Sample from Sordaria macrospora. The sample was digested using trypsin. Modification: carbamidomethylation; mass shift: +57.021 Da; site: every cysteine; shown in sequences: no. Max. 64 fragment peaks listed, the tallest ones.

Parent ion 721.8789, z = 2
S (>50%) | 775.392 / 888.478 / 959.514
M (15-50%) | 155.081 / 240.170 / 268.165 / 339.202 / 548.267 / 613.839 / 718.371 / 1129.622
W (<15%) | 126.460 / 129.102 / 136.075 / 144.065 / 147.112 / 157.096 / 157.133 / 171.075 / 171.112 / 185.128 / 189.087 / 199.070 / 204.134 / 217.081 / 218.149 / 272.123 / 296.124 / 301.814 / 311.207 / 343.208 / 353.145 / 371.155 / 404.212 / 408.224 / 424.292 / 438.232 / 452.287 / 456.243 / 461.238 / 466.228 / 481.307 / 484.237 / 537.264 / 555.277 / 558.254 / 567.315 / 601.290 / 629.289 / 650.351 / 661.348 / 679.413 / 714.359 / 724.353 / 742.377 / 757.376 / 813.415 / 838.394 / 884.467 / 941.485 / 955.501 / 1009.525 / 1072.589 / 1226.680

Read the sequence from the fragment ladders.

Precursor record: m/z 721.8789 | charge 2+ | neutral mass 1441.743 Da.

y series from the C-terminal end, starting value H2O + H+ (19.018):
y1 147.112: +128.094 = K
y2 218.149: +71.037 = A
y? 404.212: +186.063 = perhaps W, or A + D, or E + G (order unknown)
y? 461.238: +57.026 = G
y? 548.267: +87.029 = S
y? 661.348: +113.081 = L/I
y? 718.371: +57.023 = G
y? 775.392: +57.021 = G
y? 888.478: +113.086 = L/I
y? 959.514: +71.036 = A
y? 1072.589: +113.075 = L/I
y? 1129.622: +57.033 = G
y? 1226.680: +97.058 = P
How far from the last y ion to MH+? 216.07 = perhaps D + T, or E + S (order unknown)

We read the b series from the N-terminus, starting from a proton (1.007):
b2 217.081: +216.074 = perhaps D + T, or E + S (order unknown)
b4 371.155: +154.074 = perhaps G + P (order unknown)
b5 484.237: +113.082 = L/I
b6 555.277: +71.040 = A

That gives [gap 216.074]PGLALGGLSG[gap 186.063]AK; these steps do not settle the rest. Mass does not tell L from I, so L stands for either.

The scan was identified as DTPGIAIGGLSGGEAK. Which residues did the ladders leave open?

216.074 Da is DT, whose residues add up to 216.075.
186.063 Da is GE, whose residues add up to 186.064.
Peptide mass: 1441.741 Da (calculated).

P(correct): 99%
Assigned peaks: y1 147.112, y2 218.149, y4 404.212, y5 461.238, y6 548.267, y7 661.348, y8 718.371, y9 775.392, y10 888.478, y11 959.514, y12 1072.589, y13 1129.622, y14 1226.680, y14^2+ 613.839, b2 217.081, b4 371.155, b5 484.237, b6 555.277, y1-18 129.102, y9-18 757.376, b2-18 199.070, b3-18 296.124, b4-18 353.145, b5-18 466.228, b6-18 537.264, b7-18 650.351, a2 189.087, a5 456.243, internal-PG 155.081, internal-IA-28 157.133, internal-GI 171.112, internal-IA 185.128, internal-PGI 268.165, internal-PGIA 339.202, internal-PGIAI 452.287